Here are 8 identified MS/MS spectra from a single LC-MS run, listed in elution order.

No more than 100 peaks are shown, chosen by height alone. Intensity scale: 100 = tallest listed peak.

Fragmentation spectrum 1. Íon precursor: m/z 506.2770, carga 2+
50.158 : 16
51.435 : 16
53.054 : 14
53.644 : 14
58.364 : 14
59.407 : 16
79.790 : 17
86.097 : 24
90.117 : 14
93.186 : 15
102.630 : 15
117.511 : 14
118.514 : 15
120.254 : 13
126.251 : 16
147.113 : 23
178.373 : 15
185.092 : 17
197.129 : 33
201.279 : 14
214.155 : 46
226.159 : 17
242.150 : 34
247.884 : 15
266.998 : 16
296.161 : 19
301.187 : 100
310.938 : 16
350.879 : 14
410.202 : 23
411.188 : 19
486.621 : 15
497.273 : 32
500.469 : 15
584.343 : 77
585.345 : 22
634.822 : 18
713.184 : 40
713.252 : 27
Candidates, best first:
* QIADPSVPGK	highly likely, 90%
Formula: C44H74N12O15 | Protein: Malate synthase (CNAG_05653, J9W232) | Organism: Cryptococcus neoformans | Precursor neutral mass: 1010.539 Da
Assignments: y3 301.187; y6 584.343; a2 214.155; b2 242.150; int(VP) 197.129; p-H2O^2 497.273; Imm-L/I 86.097; y1 147.113; b4-H2O 410.202; y6 13C 585.345; b3-NH3 296.161; b4-NH3 411.188; int(PS) 185.092

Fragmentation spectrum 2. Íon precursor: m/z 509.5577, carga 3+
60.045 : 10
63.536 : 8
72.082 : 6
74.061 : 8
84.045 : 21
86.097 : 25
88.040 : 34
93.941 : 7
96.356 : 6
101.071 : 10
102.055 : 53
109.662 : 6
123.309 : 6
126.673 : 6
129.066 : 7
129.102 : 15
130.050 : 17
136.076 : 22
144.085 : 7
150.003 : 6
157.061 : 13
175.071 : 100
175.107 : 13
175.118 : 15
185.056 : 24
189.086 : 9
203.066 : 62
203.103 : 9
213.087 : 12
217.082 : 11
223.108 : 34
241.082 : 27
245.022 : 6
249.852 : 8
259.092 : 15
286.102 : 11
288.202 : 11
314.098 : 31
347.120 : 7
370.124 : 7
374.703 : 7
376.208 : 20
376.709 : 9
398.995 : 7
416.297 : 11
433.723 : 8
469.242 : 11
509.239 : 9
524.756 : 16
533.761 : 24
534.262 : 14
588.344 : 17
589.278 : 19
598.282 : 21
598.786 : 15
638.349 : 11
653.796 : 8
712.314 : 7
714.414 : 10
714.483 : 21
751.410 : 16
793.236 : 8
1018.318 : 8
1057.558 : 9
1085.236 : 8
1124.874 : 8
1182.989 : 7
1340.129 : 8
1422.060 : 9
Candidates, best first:
* DSEEEADYGDKIR	almost certain, 99%
Formula: C62H95N17O28 | Protein: Probable acetate kinase (CNAG_06432, J9W3A6) | Organism: Cryptococcus neoformans | Precursor neutral mass: 1525.651 Da
Assignments: a2 175.071; b2 203.066; Imm-E 102.055; a1 88.040; b3-H2O 314.098; int(EE-H2O) 241.082; Imm-L/I 86.097; b2-H2O 185.056; y9^2 533.761; Imm-Y 136.076; Imm-E-H2O 84.045; y10^2 598.282; y6^2 376.208; y10-H2O^2 589.278; y5 588.344; y9-H2O^2 524.756; y6 751.410; y10^2 13C 598.786; int(EE) 259.092; y1 175.118; y9^2 13C 534.262; y3 416.297; int(SE) 217.082; y2 288.202; y8^2 469.242; Imm-S 60.045; int(SE-CO) 189.086; y6^2 13C 376.709; y11-H2O^2 653.796; y7^2 433.723

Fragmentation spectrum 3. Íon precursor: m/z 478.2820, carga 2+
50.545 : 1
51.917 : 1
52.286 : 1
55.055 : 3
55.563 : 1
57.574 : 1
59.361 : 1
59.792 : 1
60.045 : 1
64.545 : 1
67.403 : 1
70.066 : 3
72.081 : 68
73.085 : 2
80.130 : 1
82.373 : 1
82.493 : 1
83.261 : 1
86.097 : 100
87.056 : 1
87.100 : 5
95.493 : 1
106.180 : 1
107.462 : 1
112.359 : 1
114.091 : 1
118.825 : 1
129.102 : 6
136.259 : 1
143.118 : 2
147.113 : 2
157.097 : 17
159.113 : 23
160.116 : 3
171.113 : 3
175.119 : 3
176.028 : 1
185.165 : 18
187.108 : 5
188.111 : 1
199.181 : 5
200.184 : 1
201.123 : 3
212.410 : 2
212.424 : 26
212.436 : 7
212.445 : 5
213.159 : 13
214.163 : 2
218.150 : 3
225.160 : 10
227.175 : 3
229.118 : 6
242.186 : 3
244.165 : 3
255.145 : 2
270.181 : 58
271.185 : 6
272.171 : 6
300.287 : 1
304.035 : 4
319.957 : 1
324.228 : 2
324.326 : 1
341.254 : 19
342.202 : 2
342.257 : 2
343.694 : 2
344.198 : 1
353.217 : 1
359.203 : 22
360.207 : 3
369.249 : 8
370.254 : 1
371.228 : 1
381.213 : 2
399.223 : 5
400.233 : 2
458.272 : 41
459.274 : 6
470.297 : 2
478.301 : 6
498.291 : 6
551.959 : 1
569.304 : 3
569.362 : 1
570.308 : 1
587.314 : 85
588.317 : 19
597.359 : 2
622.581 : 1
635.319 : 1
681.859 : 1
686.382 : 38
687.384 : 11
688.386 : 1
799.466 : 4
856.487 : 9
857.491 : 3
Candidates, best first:
* VGLVEVSPR	almost certain, 99%
Formula: C42H74N12O13 | Protein: Glutathione reductase (CNAG_02399, J9VS68) | Organism: Cryptococcus neoformans | Precursor neutral mass: 954.549 Da
Assignments: Imm-L/I 86.097; y5 587.314; Imm-V 72.081; b3 270.181; y4 458.272; y6 686.382; int(VS-CO) 159.113; y3 359.203; y5 13C 588.317; a4 341.254; int(LV-CO) 185.165; b2 157.097; int(LV) 213.159; y6 13C 687.384; y8 856.487; b4 369.249; y2 272.171; int(VE) 229.118; y4 13C 459.274; b3 13C 271.185; a2 129.102; b5 498.291; Imm-L/I 13C 87.100; int(GLVE) 399.223; int(VS) 187.108; y7 799.466; y8 13C 857.491; int(GL) 171.113; y3 13C 360.207; Imm-P 70.066; int(VS-CO) 13C 160.116; y5-H2O 569.304; a3 242.186; int(VE-CO) 201.123; y1 175.119; y6^2 343.694; Imm-V 13C 73.085; int(GL-CO) 143.118; a4 13C 342.257; int(LVE) 342.202; y2-NH3 255.145; y7^2 400.233; int(LV) 13C 214.163; a5 470.297; b6 597.359; int(VS) 13C 188.111; b4 13C 370.254; y5-H2O 13C 570.308; y6^2 13C 344.198; y6 13C2 688.386; a6 569.362; Imm-S 60.045

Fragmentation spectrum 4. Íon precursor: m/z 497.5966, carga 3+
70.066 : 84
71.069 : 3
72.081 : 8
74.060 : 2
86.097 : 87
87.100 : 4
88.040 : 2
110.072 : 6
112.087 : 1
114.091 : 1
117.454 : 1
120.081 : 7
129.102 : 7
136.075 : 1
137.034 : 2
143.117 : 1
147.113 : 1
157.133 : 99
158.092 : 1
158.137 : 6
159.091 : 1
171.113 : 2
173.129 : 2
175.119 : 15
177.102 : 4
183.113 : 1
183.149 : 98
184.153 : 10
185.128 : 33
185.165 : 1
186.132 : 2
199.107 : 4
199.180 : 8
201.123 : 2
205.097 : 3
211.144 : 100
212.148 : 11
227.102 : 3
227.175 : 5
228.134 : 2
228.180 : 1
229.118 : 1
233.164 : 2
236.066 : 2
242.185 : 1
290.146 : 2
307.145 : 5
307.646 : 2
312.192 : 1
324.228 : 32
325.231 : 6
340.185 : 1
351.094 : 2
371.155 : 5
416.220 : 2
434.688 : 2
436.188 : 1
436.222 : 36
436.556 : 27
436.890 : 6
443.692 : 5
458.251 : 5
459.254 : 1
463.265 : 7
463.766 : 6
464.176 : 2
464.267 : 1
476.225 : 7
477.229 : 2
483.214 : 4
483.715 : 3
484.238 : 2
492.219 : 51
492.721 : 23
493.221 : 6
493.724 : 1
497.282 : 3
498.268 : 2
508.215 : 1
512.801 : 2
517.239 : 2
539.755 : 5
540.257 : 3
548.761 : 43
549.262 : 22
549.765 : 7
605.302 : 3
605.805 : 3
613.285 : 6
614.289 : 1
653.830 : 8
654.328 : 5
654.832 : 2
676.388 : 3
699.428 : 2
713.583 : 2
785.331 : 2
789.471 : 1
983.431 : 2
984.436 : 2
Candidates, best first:
* AIPILPTGDHWDR	almost certain, 99%
Formula: C68H103N19O19 | Protein: Acetyl-CoA carboxylase/biotin carboxylase (CNAG_05759, J9VTZ1) | Organism: Cryptococcus neoformans | Precursor neutral mass: 1489.768 Da
Assignments: int(IP) 211.144; a2 157.133; int(IP-CO) 183.149; Imm-L/I 86.097; Imm-P 70.066; y8^2 492.219; y9^2 548.761; y11^3 436.222; b2 185.128; int(IPI) 324.228; y11^3 13C 436.556; y8^2 13C 492.721; y9^2 13C 549.262; y1 175.119; int(IP) 13C 212.148; int(IP-CO) 13C 184.153; y11^2 653.830; int(IL-CO) 199.180; y9^2 13C2 549.765; y3 476.225; a2 13C 158.137; y4 613.285; y11^3 13C2 436.890; int(IPI) 13C 325.231; y8^2 13C2 493.221; Imm-H 110.072; y4^2 307.145; y9-H2O^2 539.755; int(PTGD) 371.155; int(IL) 227.175; y11^2 13C 654.328; y7^2 443.692; int(PT) 199.107; Imm-L/I 13C 87.100; y8-H2O^2 483.214; Imm-P 13C 71.069; y10^2 13C 605.805; y9-H2O^2 13C 540.257; y10^2 605.302; y8-H2O^2 13C 483.715; y8 983.431; y6 785.331; int(PT-CO) 171.113; y2 290.146; b2 13C 186.132; y3 13C 477.229; y4^2 13C 307.646; y11^2 13C2 654.832; Imm-T 74.060; Imm-D 88.040; y7-H2O^2 434.688; y8 13C 984.436; int(LPT) 312.192; y4 13C 614.289; y8^2 13C3 493.724; int(PTGDH) 508.215; Imm-W 159.091; y1-NH3 158.092; int(IL) 13C 228.180; Imm-R-NH3 112.087

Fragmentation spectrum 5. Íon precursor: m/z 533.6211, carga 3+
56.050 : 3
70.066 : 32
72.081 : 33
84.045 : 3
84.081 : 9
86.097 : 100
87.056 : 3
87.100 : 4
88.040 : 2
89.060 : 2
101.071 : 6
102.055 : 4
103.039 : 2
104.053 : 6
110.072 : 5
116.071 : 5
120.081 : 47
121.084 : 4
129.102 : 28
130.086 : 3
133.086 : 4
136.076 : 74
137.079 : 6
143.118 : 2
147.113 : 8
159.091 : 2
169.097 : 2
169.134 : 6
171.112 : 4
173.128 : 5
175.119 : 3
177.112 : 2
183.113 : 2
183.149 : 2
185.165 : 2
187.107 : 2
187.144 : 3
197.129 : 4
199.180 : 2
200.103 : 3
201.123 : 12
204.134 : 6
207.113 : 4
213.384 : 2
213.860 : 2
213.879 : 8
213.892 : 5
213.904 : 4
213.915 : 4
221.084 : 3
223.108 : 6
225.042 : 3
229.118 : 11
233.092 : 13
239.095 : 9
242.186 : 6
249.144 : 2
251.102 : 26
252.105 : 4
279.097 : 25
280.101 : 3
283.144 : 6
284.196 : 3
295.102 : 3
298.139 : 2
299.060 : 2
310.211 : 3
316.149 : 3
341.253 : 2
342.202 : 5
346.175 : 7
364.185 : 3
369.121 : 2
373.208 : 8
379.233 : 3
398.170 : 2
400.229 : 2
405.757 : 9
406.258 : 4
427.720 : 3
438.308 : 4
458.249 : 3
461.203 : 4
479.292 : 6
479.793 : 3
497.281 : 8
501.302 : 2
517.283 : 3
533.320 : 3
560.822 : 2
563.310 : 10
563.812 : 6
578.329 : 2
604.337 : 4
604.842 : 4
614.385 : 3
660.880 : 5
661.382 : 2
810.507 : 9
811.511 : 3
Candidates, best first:
* YDLSYFPVLKPEK	almost certain, 99%
Formula: C78H115N15O21 | Protein: Transmembrane protein (CNAG_01824, J9W1P9) | Organism: Cryptococcus neoformans | Precursor neutral mass: 1597.841 Da
Assignments: Imm-L/I 86.097; Imm-Y 136.076; Imm-F 120.081; Imm-V 72.081; Imm-P 70.066; y1-H2O 129.102; a2 251.102; b2 279.097; int(LS) 201.123; int(DL) 229.118; y7 810.507; y7^2 405.757; Imm-K-NH3 84.081; y1 147.113; y3 373.208; int(PV-CO) 169.134; Imm-Y 13C 137.079; int(LK) 242.186; y8^2 479.292; int(LS-CO) 173.128; y11^2 660.880; b4-H2O 461.203; y10^2 13C 604.842; y7^2 13C 406.258; a2 13C 252.105; Imm-L/I 13C 87.100; int(PV) 197.129; int(PVLK) 438.308; Imm-E 102.055; Imm-F 13C 121.084; y10^2 604.337; int(DLS) 316.149; a3 364.185; y1-NH3 130.086; Imm-E-H2O 84.045; y8^2 13C 479.793; b2 13C 280.101; y5 614.385; y7 13C 811.511; int(PVL) 310.211; y11^2 13C 661.382; int(SYF) 398.170; int(VLK) 341.253; Imm-D 88.040; int(DLS-H2O) 298.139; y4 501.302; y3^2 187.107; y9^2 560.822; int(LS-H2O) 183.113

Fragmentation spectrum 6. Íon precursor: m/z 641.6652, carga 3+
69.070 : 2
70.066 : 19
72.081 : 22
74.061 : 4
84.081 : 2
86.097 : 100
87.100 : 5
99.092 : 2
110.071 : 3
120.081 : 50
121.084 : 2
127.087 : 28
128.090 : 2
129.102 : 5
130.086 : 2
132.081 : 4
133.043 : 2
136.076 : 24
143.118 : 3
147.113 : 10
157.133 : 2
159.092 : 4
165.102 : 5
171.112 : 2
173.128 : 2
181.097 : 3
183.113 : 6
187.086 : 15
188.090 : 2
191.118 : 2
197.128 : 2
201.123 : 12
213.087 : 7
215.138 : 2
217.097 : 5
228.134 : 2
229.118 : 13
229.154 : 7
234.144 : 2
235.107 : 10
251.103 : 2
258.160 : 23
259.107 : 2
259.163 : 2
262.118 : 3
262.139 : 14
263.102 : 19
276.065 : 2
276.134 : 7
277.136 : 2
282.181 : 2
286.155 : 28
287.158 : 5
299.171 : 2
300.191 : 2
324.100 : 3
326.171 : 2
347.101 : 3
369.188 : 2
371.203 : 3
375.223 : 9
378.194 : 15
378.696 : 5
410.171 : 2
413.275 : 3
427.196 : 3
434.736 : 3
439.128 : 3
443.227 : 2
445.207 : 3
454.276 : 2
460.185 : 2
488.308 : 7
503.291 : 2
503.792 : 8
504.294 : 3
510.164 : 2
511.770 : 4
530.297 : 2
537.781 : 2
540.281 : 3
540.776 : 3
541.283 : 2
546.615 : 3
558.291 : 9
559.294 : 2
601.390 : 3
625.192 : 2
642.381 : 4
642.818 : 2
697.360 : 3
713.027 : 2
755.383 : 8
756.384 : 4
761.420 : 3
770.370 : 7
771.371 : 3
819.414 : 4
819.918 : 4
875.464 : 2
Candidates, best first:
* VWPPYSIPDIPTWHSK	almost certain, 99%
Formula: C94H131N21O23 | Protein: Kynurenine 3-monooxygenase (CNAG_06785, J9VK90) | Organism: Cryptococcus neoformans | Precursor neutral mass: 1921.974 Da
Assignments: Imm-L/I 86.097; b2 286.155; Imm-Y 136.076; a2 258.160; Imm-V 72.081; Imm-P 70.066; y6^2 378.194; int(DI) 229.118; int(SI) 201.123; y1 147.113; int(PPYSI) 558.291; y6 755.383; int(PD) 213.087; int(SI-H2O) 183.113; y1-H2O 129.102; b2 13C 287.158; y6^2 13C 378.696; Imm-L/I 13C 87.100; Imm-W 159.092; y14^2 819.414; y1^2 74.061; y6 13C 756.384; y14^2 13C 819.918; y3 371.203; y14^3 546.615; Imm-H 110.071; y9^2 540.776; y7^2 434.736; int(PPYS) 445.207; y9^2 13C 541.283; y1-NH3 130.086; int(SI-CO) 173.128; a2 13C 259.163; int(PPYSI) 13C 559.294; int(IPD) 326.171; int(YS) 251.103; Imm-K-NH3 84.081; y2 234.144; y6-H2O^2 369.188

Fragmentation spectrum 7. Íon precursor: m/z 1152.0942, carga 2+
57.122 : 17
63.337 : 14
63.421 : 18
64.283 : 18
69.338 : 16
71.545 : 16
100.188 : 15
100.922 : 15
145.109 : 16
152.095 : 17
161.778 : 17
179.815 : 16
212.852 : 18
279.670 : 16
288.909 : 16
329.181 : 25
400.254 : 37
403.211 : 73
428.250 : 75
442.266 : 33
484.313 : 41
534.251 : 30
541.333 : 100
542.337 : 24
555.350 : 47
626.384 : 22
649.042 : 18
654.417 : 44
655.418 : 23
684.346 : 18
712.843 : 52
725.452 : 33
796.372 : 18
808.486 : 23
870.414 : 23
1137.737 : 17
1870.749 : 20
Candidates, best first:
* AVSGLILATYPELNPETMPMR	highly likely, 90%
Formula: C102H167N25O31S2 | Protein: GDSL Lipase/Acylhydrolase (CNAG_05504, J9W1R8) | Organism: Cryptococcus neoformans | Precursor neutral mass: 2302.174 Da
Assignments: b6 541.333; b5 428.250; y3 403.211; b7 654.417; a5 400.254; b8 725.452; y4 534.251; b6 13C 542.337; b9-H2O 808.486; b7 13C 655.418

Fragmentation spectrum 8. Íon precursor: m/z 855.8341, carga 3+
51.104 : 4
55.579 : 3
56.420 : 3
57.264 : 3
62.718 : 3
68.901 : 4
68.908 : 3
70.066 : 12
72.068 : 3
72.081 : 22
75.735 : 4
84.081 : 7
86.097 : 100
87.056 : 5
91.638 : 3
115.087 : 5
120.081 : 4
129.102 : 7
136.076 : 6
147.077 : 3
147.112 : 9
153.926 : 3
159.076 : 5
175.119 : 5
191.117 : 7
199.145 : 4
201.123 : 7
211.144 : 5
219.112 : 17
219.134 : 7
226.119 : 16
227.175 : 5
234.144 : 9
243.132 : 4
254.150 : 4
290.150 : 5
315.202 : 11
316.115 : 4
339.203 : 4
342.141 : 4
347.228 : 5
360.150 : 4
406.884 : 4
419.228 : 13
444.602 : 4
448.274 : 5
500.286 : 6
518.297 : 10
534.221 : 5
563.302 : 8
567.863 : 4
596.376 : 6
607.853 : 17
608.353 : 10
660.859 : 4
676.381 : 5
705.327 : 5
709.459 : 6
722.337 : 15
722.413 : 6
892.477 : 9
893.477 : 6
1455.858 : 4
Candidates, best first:
* KSVPLALGLISASNPQLSILDTLSK	highly likely, 90%
Formula: C115H201N29O36 | Protein: 26S proteasome regulatory subunit RPN1 (CNAG_07863, J9W0R4) | Organism: Cryptococcus neoformans | Precursor neutral mass: 2564.480 Da
Assignments: Imm-L/I 86.097; Imm-V 72.081; y11^2 607.853; int(PQ) 226.119; Imm-P 70.066; b3 315.202; y11^2 13C 608.353; y1 147.112; y2 234.144; y5 563.302; Imm-K-NH3 84.081; y1-H2O 129.102; int(IS) 201.123; b7 709.459; b6 596.376; y6 676.381; int(SA) 159.076; y4 448.274; int(LI) 227.175; int(PL) 211.144; y3 347.228; Imm-N 87.056; int(PQL) 339.203; int(SASN) 360.150

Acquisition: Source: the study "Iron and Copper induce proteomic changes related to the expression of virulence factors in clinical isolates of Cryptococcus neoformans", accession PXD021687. Species: Cryptococcus neoformans VNI. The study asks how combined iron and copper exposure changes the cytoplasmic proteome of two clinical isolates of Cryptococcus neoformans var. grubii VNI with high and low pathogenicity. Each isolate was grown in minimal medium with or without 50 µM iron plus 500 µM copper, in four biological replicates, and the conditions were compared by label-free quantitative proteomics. The sample: strain: clinical isolate 2807 (VNI); material: cytoplasmic protein extract of yeast cells; medium: minimal medium. The protease here was trypsin. Acquisition was done on Q Exactive HF.